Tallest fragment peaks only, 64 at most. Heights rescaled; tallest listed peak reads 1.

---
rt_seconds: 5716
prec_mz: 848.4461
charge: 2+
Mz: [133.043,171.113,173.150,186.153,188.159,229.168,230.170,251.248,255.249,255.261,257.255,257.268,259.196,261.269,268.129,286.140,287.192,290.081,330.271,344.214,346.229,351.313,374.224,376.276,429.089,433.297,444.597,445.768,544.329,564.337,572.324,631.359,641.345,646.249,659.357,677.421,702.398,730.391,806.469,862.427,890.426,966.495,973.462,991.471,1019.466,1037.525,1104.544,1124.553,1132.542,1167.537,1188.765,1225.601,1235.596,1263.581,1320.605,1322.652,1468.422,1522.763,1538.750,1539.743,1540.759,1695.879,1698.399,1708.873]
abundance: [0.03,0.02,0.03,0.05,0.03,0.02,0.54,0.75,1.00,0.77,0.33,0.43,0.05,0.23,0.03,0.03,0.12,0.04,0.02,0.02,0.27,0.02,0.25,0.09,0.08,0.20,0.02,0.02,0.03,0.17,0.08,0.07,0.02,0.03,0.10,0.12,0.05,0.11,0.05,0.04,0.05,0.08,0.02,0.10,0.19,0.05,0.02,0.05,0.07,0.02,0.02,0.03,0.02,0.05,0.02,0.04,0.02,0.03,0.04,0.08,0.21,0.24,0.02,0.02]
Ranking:
#1 [TMT6plex]-GSPTSAC[Carbamidomethyl]ELMGK[TMT6plex] 0.99
PTMs: a TMT 6/10/11-plex tag on the N-terminus, carbamidomethylation on C7 and a TMT 6/10/11-plex tag on K12; Molecular formula: C65[13C]8H124N16[15N]2O23S2; Monoisotopic mass: 1694.8737 Da; Precursor error: +2.3 ppm; Explained intensity: 44%; Backbone bonds with an ion: 11 of 11; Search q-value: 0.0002; Neutral mass: 1694.878 Da; Order not fixed by the main ion series: none
Annotated peaks: imm(C(cam)) = 133.043, tag ion = 230.170, a1 = 259.196, internal SPT-H2O = 268.129, internal SPT = 286.140, b1 = 287.192, a2 = 346.229, b2 = 374.224, y1 = 376.276, y2 = 433.297, a4 = 544.329, y3 = 564.337, b4 = 572.324, a5 = 631.359, b5-H2O = 641.345, internal PTSAC[Carbamidomethyl]E = 646.249, b5 = 659.357, y4 = 677.421, a6 = 702.398, b6 = 730.391, y5 = 806.469, a7 = 862.427, b7 = 890.426, y6 = 966.495, a8 = 991.471, b8 = 1019.466, y7 = 1037.525, y8 = 1124.553, b9 = 1132.542, y9 = 1225.601, a10 = 1235.596, b10 = 1263.581, b11 = 1320.605, y10 = 1322.652, precursor = 1695.879

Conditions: Derived from Cyprinodon variegatus. Sample details: run type: fraction series; material: liver; sex: male; TMT mix: 5 ethinyl estradiol 100 ng/L pools and 5 solvent control (DMSO) pools; time: 7 days exposure. Proteins were proteolysed with trypsin. Instrument of acquisition: LTQ Orbitrap Elite.